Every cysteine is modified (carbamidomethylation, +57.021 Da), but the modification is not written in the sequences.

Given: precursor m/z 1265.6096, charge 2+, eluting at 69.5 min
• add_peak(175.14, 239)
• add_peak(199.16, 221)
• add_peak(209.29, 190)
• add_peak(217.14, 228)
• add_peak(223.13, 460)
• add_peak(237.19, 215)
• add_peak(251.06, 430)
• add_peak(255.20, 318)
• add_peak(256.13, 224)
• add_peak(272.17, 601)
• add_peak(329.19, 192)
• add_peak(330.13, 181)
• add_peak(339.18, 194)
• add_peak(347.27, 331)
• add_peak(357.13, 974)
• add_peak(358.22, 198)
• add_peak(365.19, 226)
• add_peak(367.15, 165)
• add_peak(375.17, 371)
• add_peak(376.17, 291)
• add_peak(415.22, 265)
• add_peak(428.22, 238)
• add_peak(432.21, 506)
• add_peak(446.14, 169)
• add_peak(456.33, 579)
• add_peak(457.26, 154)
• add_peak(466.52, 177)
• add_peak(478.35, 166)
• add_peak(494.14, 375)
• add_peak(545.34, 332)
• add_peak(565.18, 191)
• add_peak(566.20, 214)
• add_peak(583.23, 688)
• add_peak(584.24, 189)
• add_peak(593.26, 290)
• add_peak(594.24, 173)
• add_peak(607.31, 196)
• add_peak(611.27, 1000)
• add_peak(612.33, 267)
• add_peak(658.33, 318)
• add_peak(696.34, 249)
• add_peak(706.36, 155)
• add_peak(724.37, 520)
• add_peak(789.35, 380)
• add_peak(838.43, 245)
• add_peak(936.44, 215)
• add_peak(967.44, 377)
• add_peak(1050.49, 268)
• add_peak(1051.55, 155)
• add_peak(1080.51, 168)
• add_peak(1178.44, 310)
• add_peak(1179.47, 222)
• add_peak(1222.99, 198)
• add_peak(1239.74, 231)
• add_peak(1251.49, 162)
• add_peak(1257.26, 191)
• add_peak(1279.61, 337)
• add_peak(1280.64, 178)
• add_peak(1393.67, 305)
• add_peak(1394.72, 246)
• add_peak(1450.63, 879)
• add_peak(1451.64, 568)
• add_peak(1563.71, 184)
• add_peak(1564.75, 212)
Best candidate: DTGTVHLNELGNTQNFMLLCPR [99%]
Mods: only the fixed ones
Chemical formula: C107H172N32O35S2
Calculated mass: 2529.2104 Da
Precursor mass error: -2.3 ppm
Explained intensity: 66%
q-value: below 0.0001
Species: Homo sapiens
Observed mass: 2529.205 Da
Stretches of unproven order: D1-T2, G3-T4, V5-H6
Assignments:
175.14	y1
272.17	y2
432.21	y3
545.34	y4
658.33	y5
789.35	y6
936.44	y7
1050.49	y8
1178.44	y9
1279.61	y10
1393.67	y11
1450.63	y12
1563.71	y13
217.14	b2
375.17	b4
611.27	b6
724.37	b7
838.43	b8
967.44	b9
1080.51	b10
1251.49	b12
415.22	y3-NH3
199.16	b2-H2O
357.13	b4-H2O
593.26	b6-H2O
706.36	b7-H2O
446.14	a5
583.23	a6
696.34	a7
358.22	b4-H2O M+1
612.33	b6 M+1
1051.55	y8 M+1
1179.47	y9 M+1
1280.64	y10 M+1
1394.72	y11 M+1
1451.64	y12 M+1
1564.75	y13 M+1

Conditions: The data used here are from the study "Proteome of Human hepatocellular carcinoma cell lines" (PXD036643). The sample was prepared from Homo sapiens. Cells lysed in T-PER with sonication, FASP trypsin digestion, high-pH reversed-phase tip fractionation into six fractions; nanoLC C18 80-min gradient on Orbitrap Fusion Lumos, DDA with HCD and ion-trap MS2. Protease for the digest: trypsin. Fragmentation mode: HCD. The fragment scans are low resolution (about ±0.5 m/z).